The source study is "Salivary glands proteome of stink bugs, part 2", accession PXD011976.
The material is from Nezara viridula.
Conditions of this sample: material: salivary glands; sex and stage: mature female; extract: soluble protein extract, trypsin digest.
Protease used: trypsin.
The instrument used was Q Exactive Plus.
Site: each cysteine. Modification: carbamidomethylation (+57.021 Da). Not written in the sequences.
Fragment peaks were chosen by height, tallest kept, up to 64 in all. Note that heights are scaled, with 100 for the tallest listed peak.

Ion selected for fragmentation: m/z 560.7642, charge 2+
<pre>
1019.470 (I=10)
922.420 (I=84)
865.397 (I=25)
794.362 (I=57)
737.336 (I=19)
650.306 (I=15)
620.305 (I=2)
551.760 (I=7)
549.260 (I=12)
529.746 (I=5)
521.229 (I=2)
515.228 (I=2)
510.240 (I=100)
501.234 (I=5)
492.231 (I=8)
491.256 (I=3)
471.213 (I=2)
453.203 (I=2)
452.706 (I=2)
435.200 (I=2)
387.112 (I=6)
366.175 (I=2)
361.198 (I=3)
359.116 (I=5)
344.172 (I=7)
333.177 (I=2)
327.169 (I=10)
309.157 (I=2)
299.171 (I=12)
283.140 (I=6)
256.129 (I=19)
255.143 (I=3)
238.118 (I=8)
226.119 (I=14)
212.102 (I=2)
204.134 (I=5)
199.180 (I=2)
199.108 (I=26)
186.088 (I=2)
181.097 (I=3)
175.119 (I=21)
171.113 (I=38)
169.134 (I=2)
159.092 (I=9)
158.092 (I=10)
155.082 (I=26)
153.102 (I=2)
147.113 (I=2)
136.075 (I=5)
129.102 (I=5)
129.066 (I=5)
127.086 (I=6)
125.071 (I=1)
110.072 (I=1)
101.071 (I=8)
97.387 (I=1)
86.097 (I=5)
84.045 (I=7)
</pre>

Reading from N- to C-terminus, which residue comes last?
That is arginine (R).

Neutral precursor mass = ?
A neutral mass of 1119.514 Da follows from (m/z − 1.00728) × 2.

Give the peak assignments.
y1 175.119 | y2 361.198 | y4 549.260 | y5 650.306 | y6 737.336 | y7 794.362 | y8 865.397 | y9 922.420 | y10 1019.470 | y10^2 510.240 | b2 199.108 | b3 256.129 | b4 327.169 | y1-NH3 158.092 | y2-NH3 344.172 | y9-H2O^2 452.706 | y10-H2O^2 501.234 | b2-H2O 181.097 | b3-H2O 238.118 | b4-H2O 309.157 | b5-H2O 366.175 | a2 171.113 | a4 299.171 | parent-H2O^2 551.760 | internal-GA-CO 101.071 | internal-PG-CO 127.086 | internal-GA 129.066 | internal-PG 155.082 | internal-GAG 186.088 | internal-PGA 226.119 | internal-PGAG 283.140 | immonium W 159.092

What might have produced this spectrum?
{"TPGAGSTGMWR": "99%"}

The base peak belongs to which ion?
That's y10^2 at m/z 510.240, in other words the last 10 residues (PGAGSTGMWR), charge 2+.

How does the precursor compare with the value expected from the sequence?
theoretical_mz=560.7638; error=+0.6 ppm.